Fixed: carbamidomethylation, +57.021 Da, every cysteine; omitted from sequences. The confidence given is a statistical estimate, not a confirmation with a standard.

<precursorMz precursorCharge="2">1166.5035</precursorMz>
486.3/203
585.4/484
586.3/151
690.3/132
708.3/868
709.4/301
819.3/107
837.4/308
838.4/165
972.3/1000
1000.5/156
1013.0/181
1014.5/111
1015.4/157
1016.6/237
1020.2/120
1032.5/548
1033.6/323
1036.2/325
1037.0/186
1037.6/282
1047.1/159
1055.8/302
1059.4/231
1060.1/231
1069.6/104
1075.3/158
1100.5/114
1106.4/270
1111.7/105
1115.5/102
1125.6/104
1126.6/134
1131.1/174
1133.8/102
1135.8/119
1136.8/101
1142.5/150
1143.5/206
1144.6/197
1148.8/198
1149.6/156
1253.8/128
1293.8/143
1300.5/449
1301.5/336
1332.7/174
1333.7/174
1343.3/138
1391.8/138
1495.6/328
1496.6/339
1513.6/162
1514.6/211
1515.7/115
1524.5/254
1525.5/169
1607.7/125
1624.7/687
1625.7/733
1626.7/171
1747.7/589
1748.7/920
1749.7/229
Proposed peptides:
- NEELVSM(ox)NVQGDYEPTDATGF (high)
Modifications: oxidation on M7; Explained intensity: 52%; Bonds covered: 8 of 20; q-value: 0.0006; Protein: Argininosuccinate synthase (ASS1, P00966); Position in protein: 371-391; Species: Homo sapiens; Observed mass: 2330.992 Da; Order taken from the database: N1-L4, S6-M7, N8-V9, Q10-G11, P15-F21
Peak labels: {"708.3": "y7", "837.4": "y8", "1000.5": "y9", "1115.5": "y10", "1300.5": "y12", "1513.6": "y14", "1747.7": "y16", "486.3": "b4", "585.4": "b5", "819.3": "b7", "1032.5": "b9", "1332.7": "b12", "1495.6": "b13", "1624.7": "b14", "690.3": "y7-H2O", "1496.6": "y14-NH3", "1014.5": "b9-H2O", "1015.4": "b9-NH3", "1142.5": "b10-H2O", "1143.5": "b10-NH3", "1607.7": "b14-NH3", "586.3": "b5 M+1", "709.4": "y7 M+1", "838.4": "y8 M+1", "1033.6": "b9 M+1", "1301.5": "y12 M+1", "1333.7": "b12 M+1", "1625.7": "b14 M+1"}

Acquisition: The analysed material came from Homo sapiens. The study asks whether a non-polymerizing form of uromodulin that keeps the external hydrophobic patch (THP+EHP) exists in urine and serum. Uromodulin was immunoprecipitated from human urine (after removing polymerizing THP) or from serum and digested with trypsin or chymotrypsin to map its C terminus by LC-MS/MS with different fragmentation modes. Experimental condition: method: Orbitrap Fusion Lumos, chymotrypsin digest, CID. Cleaved with chymotrypsin. Ions fragmented via CID. Fragment tolerance: 0.5 m/z.